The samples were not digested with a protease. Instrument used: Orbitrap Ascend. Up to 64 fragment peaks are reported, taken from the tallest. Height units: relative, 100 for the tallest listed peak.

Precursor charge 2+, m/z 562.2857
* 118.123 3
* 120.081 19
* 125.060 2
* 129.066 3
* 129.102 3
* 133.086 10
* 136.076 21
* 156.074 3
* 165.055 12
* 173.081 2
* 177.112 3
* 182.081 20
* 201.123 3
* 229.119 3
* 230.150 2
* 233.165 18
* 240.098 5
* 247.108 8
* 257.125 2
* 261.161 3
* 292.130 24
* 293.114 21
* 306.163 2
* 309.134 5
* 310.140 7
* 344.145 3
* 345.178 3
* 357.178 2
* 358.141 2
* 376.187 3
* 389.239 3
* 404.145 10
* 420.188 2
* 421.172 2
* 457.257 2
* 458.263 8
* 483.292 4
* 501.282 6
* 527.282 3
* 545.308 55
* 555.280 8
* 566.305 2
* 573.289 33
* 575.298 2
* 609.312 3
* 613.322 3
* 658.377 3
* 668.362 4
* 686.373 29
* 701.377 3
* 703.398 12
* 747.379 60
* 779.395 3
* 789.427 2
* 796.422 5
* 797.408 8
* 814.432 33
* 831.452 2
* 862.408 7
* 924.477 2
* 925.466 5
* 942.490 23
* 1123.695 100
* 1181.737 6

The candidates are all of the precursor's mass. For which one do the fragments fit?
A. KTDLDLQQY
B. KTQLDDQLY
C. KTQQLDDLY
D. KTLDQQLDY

Select A (KTDLDLQQY).

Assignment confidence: 0.99
Peak annotations:
Imm-Y 136.076
y1 182.081
b2 230.150
y2-H2O 292.130
y2-NH3 293.114
y2 310.140
int DLD 344.145
b3 345.178
int DLQ 357.178
y3-H2O 420.188
y3-NH3 421.172
b4 458.263
b5-H2O 555.280
b5 573.289
a6 658.377
b6-H2O 668.362
b6 686.373
y6 779.395
b7-H2O 796.422
b7-NH3 797.408
b7 814.432
b8-H2O 924.477
b8-NH3 925.466
b8 942.490